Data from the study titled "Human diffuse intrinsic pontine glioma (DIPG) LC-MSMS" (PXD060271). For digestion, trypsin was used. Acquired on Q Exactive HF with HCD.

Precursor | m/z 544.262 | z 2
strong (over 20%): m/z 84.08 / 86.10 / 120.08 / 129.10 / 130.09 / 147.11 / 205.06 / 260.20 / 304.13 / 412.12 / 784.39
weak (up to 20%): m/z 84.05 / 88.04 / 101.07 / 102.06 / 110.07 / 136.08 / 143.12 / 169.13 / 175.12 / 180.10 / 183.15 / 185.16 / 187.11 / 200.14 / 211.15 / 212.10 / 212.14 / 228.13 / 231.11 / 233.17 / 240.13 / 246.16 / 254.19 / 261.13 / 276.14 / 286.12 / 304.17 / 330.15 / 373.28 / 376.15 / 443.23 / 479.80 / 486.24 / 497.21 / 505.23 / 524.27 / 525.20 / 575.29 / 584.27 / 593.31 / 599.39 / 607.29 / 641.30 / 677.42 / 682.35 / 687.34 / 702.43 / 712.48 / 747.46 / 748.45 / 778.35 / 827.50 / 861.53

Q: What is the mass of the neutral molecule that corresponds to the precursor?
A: Subtract 1.00728 from the m/z and multiply the result by 2: 1086.509 Da.

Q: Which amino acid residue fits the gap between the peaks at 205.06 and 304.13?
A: The gap equals 99.07 and corresponds to valine (V), which has a residue mass of 99.07.

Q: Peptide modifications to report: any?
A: Yes, it bears oxidation on M1 and trioxidation on C6.

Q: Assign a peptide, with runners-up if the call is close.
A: M(ox)GVPYC(triox)IIK
Estimated confidence: 0.90

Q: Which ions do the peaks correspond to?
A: 147.11 y1+, 260.20 y2+, 373.28 y3+, 524.27 y4+, 687.34 y5+, 784.39 y6+, 205.06 b2+, 304.13 b3+, 129.10 y1-H2O+, 130.09 y1-NH3+, 240.13 b3-CH4SO+, 286.12 b3-H2O+, 276.14 a3+, 412.12 internal-PYC(triox), 525.20 internal-PYC(triox)I, 84.08 Imm-K-NH3, 86.10 Imm-L/I, 136.08 Imm-Y